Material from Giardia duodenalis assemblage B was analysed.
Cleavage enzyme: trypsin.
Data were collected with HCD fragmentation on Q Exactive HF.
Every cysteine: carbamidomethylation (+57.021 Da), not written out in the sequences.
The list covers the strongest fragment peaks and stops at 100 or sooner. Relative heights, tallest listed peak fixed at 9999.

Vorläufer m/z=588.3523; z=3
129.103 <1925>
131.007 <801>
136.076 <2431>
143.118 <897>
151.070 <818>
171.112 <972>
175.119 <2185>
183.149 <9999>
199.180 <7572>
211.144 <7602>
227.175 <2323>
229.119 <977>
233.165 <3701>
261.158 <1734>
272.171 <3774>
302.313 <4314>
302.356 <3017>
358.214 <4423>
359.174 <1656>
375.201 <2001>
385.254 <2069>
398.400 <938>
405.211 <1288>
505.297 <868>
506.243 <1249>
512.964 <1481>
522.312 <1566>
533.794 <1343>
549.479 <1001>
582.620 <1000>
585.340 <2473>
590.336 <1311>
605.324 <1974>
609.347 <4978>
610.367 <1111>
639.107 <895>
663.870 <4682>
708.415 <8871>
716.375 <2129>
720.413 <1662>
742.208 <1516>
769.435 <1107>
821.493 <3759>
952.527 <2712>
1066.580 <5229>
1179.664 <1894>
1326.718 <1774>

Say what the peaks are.
y1 175.119, y2 272.171, y3 385.254, y4 522.312, y5 609.347, y6 708.415, y7 821.493, y8 952.527, y9 1066.580, y9^2 533.794, y10 1179.664, y10^2 590.336, y11 1326.718, y11^2 663.870, y12^2 720.413, y13^3 512.964, b2 227.175, a2 199.180, int. LP-28 183.149, int. LP 211.144, int. LF-28 233.165, int. LF 261.158, int. PLF 358.214, int. INM 359.174, int. FIN 375.201, int. FINM 506.243, int. PLFIN 585.340, int. PLFINM 716.375

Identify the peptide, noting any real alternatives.
* LLPLFINMIVSHLPR | confident, 99%